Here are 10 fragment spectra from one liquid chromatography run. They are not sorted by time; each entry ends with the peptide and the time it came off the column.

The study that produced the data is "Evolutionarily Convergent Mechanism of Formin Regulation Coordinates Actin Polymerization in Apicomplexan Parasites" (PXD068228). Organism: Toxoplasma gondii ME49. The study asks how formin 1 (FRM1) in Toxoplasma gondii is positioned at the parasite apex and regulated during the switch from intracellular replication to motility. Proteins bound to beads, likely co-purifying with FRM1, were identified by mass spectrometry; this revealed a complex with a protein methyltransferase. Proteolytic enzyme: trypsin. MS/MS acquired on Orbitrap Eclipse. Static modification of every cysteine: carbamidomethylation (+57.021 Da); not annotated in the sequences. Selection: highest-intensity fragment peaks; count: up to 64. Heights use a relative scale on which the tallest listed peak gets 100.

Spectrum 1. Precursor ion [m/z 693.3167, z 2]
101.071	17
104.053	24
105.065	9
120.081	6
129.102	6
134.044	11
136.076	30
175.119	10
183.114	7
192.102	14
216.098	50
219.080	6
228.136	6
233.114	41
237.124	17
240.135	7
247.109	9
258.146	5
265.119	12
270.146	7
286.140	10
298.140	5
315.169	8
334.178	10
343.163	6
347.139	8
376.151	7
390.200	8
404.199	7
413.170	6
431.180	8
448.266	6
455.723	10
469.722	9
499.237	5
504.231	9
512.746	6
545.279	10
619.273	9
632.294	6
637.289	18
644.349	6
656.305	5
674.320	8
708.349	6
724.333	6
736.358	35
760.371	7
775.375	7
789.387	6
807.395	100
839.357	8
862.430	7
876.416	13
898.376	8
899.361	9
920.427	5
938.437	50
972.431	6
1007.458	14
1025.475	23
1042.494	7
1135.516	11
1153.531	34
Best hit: YTEKDVAMSQVD (firm)
Identified fragments: imm. Q (101.071), imm. M (104.053), y1 (134.044), imm. Y (136.076), internal SQ (216.098), internal MS (219.080), internal QV (228.136), y2 (233.114), a2 (237.124), internal EK-H2O (240.135), b2-H2O (247.109), internal EK (258.146), b2 (265.119), internal DVA (286.140), internal SQV (315.169), y3-H2O (343.163), internal MSQ (347.139), b3-H2O (376.151), b7 2+ (404.199), y4-NH3 (431.180), b8 2+ (469.722), b9-H2O 2+ (504.231), b5-H2O (619.273), b5 (637.289), b6 (736.358), b7-H2O (789.387), b7 (807.395), b8-H2O (920.427), b8 (938.437), b9-H2O (1007.458), b9 (1025.475), b10-H2O (1135.516), b10 (1153.531)
Recorded at 37.5 min

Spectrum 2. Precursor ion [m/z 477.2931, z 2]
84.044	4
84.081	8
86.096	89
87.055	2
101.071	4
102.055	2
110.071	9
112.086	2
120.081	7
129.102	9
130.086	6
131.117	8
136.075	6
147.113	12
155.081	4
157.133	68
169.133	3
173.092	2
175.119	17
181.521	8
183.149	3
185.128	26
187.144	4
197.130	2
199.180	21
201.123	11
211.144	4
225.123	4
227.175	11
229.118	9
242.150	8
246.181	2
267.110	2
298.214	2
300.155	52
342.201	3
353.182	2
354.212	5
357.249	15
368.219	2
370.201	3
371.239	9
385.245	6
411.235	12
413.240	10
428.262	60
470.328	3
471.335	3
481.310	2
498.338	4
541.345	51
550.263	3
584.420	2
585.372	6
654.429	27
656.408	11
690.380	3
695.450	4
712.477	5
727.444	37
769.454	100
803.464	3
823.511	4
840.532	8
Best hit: AIDLIGPVR (firm)
Identified fragments: imm. L/I (86.096), imm. R-NH3 (112.086), internal GP (155.081), a2 (157.133), internal PV-CO (169.133), y1 (175.119), b2 (185.128), internal PV (197.130), internal LI-CO (199.180), internal ID-CO (201.123), internal LI (227.175), internal ID (229.118), b3 (300.155), internal IDL (342.201), y3-NH3 (354.212), y3 (371.239), a4 (385.245), y4-NH3 (411.235), b4 (413.240), y4 (428.262), y5 (541.345), y6 (654.429), y7 (769.454)
Recorded at 62.6 min

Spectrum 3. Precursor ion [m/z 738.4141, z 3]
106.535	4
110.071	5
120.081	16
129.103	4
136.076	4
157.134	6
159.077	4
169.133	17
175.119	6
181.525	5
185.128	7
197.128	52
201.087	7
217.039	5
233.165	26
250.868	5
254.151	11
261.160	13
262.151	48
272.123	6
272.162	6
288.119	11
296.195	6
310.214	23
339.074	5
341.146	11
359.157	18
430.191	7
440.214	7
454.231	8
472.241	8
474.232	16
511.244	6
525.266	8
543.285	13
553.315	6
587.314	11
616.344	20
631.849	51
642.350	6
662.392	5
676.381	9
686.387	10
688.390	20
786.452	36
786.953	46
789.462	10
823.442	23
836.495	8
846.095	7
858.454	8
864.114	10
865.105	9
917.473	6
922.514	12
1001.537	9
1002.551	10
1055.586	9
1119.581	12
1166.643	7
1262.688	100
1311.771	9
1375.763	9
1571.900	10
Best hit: LASAEAVPVLPGSVVHVLPDSR (firm)
Identified fragments: imm. H (110.071), a2 (157.134), internal AS (159.077), internal VP-CO (169.133), y1 (175.119), b2 (185.128), internal VP (197.128), internal AE (201.087), b3-H2O (254.151), y2 (262.151), internal AEA (272.123), b3 (272.162), internal SAE (288.119), internal PVL (310.214), internal ASAE (359.157), b5-H2O (454.231), b5 (472.241), y4 (474.232), b6-H2O (525.266), b6 (543.285), y5 (587.314), y12 2+ (631.849), b7 (642.350), y6 (686.387), y13 2+ (688.390), y15 2+ (786.452), y15 2+ iso1 (786.953), y7 (823.442), y8 (922.514), y12 (1262.688), y13 (1375.763), y15 (1571.900)
Recorded at 85.0 min

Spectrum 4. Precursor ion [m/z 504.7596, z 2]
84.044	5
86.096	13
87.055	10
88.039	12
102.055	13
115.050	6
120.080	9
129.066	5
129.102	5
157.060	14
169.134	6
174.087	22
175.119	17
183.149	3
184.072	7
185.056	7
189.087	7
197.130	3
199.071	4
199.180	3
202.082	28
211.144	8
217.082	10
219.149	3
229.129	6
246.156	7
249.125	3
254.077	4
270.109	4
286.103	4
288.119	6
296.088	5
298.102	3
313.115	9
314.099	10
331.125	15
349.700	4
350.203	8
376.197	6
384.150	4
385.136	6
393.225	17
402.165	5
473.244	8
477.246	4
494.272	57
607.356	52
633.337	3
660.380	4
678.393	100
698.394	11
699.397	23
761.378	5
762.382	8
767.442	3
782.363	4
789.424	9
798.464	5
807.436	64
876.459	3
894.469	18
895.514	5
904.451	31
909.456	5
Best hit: NSEALTFAR (firm)
Identified fragments: imm. E-H2O (84.044), imm. L/I (86.096), a1 (87.055), imm. E (102.055), imm. F (120.080), a2 (174.087), y1 (175.119), b2-H2O (184.072), b2-NH3 (185.056), internal SE-CO (189.087), internal SE-H2O (199.071), b2 (202.082), internal SE (217.082), y2-NH3 (229.129), y2 (246.156), internal TF (249.125), internal SEA-H2O (270.109), internal SEA (288.119), b3-H2O (313.115), b3-NH3 (314.099), b3 (331.125), y3-NH3 (376.197), b4-H2O (384.150), b4-NH3 (385.136), y3 (393.225), b4 (402.165), y4-NH3 (477.246), y4 (494.272), y5 (607.356), y6-H2O (660.380), y6 (678.393), y7-H2O (789.424), y7 (807.436), y8-H2O (876.459), y8 (894.469)
Recorded at 34.6 min

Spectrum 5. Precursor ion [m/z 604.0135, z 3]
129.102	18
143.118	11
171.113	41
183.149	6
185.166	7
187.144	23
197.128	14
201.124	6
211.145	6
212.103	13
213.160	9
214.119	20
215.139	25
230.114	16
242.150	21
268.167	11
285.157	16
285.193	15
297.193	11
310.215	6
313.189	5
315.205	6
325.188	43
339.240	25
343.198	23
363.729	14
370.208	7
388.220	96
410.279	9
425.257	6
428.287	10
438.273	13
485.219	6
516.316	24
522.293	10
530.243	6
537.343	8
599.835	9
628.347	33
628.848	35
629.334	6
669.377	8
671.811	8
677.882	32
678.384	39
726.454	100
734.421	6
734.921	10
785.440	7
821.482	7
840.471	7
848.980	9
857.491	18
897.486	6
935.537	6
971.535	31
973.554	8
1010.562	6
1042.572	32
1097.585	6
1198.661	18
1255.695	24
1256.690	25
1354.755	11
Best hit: LGATIVGGVANMPIKPGSK (firm)
Identified fragments: y1-H2O (129.102), a2 (143.118), b2 (171.113), internal PI-CO (183.149), internal IV-CO (185.166), internal TI-CO (187.144), internal TI-H2O (197.128), internal PI (211.145), internal GAT-H2O (212.103), internal IV (213.160), internal VGG (214.119), internal TI (215.139), internal GAT (230.114), b3 (242.150), internal VAN (285.157), internal VGGV (313.189), y6 2+ (315.205), b4-H2O (325.188), internal PIK (339.240), b4 (343.198), y7 2+ (363.729), y4-H2O (370.208), y4 (388.220), b5-H2O (438.273), y5 (516.316), b6-H2O (537.343), y12 2+ (599.835), y13 2+ (628.347), y13 2+ iso1 (628.848), y14 2+ (677.882), y14 2+ iso1 (678.384), y7 (726.454), y15 2+ (734.421), y15 2+ iso1 (734.921), b10-H2O (821.482), y8-NH3 (840.471), y18 2+ (848.980), y8 (857.491), b11-H2O (935.537), y9 (971.535), y10 (1042.572), y12 (1198.661), y13 (1255.695), y13 iso1 (1256.690), y14 (1354.755)
Recorded at 66.5 min

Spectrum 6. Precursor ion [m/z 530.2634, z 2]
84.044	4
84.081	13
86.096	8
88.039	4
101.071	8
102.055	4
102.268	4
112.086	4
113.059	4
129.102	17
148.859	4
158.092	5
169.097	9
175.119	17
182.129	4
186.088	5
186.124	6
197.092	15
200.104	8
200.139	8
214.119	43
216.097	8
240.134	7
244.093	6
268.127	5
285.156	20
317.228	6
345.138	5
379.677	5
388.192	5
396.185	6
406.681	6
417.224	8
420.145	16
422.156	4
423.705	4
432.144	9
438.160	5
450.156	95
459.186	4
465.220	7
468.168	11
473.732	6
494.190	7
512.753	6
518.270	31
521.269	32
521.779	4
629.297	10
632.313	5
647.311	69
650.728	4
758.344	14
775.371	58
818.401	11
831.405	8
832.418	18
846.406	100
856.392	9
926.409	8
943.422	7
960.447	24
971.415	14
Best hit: VNAQETNQR (firm)
Identified fragments: imm. E-H2O (84.044), imm. Q (101.071), imm. E (102.055), imm. R-NH3 (112.086), y1-NH3 (158.092), y1 (175.119), internal NA (186.088), a2 (186.124), b2-NH3 (197.092), internal AQ (200.104), b2 (214.119), internal TN (216.097), b3-NH3 (268.127), b3 (285.156), internal ETN (345.138), y6-NH3 2+ (379.677), y6 2+ (388.192), b4-NH3 (396.185), y3 (417.224), y7 2+ (423.705), y4 (518.270), y5-H2O (629.297), y5 (647.311), y6-NH3 (758.344), y6 (775.371), y7 (846.406), y8-NH3 (943.422), y8 (960.447)
Recorded at 9.9 min

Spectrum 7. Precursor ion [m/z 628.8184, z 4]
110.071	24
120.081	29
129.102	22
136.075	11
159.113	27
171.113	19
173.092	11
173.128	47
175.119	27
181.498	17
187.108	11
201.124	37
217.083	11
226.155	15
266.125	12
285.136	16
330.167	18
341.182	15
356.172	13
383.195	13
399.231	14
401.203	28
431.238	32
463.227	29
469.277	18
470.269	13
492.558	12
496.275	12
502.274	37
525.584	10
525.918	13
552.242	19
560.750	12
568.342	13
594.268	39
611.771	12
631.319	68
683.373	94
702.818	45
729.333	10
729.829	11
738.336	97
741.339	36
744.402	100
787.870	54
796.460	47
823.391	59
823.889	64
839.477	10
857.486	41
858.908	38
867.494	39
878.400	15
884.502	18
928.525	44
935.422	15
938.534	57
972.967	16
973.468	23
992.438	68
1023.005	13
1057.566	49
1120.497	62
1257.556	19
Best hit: KPTAAVDLAAVAFHQGGHFMSNSR (firm)
Identified fragments: imm. H (110.071), imm. F (120.081), internal AV (171.113), internal TA (173.092), y1 (175.119), b2 (226.155), internal HQ (266.125), internal FH (285.136), internal PTAA (341.182), internal AFH (356.172), y4 (463.227), b5 (469.277), y13 3+ (492.558), y14 3+ (525.584), y14 3+ iso1 (525.918), y10-NH3 2+ (552.242), y10 2+ (560.750), b6 (568.342), y5 (594.268), b7 (683.373), y12 2+ (702.818), y13-H2O 2+ (729.333), y13-NH3 2+ (729.829), y13 2+ (738.336), y6 (741.339), y14 2+ (787.870), b8 (796.460), y15 2+ (823.391), y15 2+ iso1 (823.889), y16 2+ (858.908), b9 (867.494), y7 (878.400), y8 (935.422), b10 (938.534), y18 2+ (972.967), y18 2+ iso1 (973.468), y9 (992.438), y10 (1120.497), y11 (1257.556)
Recorded at 70.7 min

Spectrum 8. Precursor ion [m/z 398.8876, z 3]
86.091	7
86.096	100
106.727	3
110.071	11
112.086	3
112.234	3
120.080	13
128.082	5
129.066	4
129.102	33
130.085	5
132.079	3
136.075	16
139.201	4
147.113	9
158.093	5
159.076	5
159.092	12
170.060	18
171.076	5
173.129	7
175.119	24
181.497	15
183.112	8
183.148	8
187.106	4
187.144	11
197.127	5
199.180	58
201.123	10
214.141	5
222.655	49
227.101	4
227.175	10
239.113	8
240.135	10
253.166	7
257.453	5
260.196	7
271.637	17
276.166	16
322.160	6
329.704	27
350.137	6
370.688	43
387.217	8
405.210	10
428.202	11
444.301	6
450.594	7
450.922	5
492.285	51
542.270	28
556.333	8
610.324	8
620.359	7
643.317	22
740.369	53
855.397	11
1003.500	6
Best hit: LLLDPTHETR (firm)
Identified fragments: imm. L/I (86.096), imm. H (110.071), imm. R-NH3 (112.086), y1-NH3 (158.093), y1 (175.119), a2 (199.180), b2 (227.175), internal TH (239.113), y4 2+ (271.637), y2 (276.166), y5 2+ (322.160), y6 2+ (370.688), y3 (405.210), y7 2+ (428.202), y4 (542.270), y5 (643.317), y6 (740.369), y7 (855.397)
Recorded at 40.9 min

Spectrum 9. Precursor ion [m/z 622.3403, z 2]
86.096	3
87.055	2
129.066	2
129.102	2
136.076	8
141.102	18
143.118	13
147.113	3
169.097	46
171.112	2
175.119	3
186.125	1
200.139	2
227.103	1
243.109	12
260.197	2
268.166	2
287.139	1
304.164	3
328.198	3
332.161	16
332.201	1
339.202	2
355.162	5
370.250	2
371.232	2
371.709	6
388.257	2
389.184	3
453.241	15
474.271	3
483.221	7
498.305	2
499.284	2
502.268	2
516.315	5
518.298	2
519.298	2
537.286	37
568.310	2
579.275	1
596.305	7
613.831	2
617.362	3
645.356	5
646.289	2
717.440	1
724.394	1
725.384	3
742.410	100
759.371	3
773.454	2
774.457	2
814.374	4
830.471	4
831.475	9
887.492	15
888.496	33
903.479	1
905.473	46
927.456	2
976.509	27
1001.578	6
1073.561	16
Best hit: GIPAYPEQQLK (firm)
Identified fragments: imm. L/I (86.096), y1-H2O (129.102), imm. Y (136.076), internal PA-CO (141.102), a2 (143.118), y1 (147.113), internal PA (169.097), b2 (171.112), internal PE (227.103), y2 (260.197), b3 (268.166), internal PAY (332.161), b4 (339.202), internal PEQ (355.162), y3-NH3 (371.232), y6 2+ (371.709), y3 (388.257), y7 2+ (453.241), a5 (474.271), internal PEQQ (483.221), y4-H2O (498.305), y4-NH3 (499.284), b5 (502.268), y4 (516.315), y9 2+ (537.286), internal PEQQL (596.305), parent-NH3 2+ (613.831), y5 (645.356), y6-H2O (724.394), y6-NH3 (725.384), y6 (742.410), y7 (905.473), y8 (976.509), y9 (1073.561)
Recorded at 47.6 min

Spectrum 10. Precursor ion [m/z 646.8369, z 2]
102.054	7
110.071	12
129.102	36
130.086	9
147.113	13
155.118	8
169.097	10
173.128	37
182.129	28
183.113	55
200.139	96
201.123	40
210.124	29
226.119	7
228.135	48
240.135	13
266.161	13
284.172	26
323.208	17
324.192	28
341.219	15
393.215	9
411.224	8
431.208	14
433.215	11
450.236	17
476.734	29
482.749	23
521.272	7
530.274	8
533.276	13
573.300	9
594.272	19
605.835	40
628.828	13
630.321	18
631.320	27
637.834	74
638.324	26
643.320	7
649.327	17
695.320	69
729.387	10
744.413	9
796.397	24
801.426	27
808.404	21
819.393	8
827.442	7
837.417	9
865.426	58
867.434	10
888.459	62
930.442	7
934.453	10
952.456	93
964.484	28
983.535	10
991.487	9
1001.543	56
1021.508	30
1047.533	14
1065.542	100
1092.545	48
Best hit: QVLSGITYM(ox)HK (firm)
Identified fragments: imm. H (110.071), y1-H2O (129.102), y1-NH3 (130.086), y1 (147.113), internal LS-CO (173.128), internal LS-H2O (183.113), a2 (200.139), internal LS (201.123), b2-H2O (210.124), b2 (228.135), y2-H2O (266.161), y2 (284.172), b3-H2O (323.208), b3-NH3 (324.192), b3 (341.219), b4-NH3 (411.224), y3 (431.208), y7 2+ (433.215), y8 2+ (476.734), y4-CH4SO (530.274), y9 2+ (533.276), y4 (594.272), y5-CH4SO (631.320), parent-H2O 2+ (637.834), parent-NH3 2+ (638.324), y5 (695.320), y7-CH4SO (801.426), y6 (808.404), y7 (865.426), y8-CH4SO (888.459), y8-H2O (934.453), y8 (952.456), b9-H2O (991.487), y9-CH4SO (1001.543), y9-H2O (1047.533), y9 (1065.542)
Recorded at 31.6 min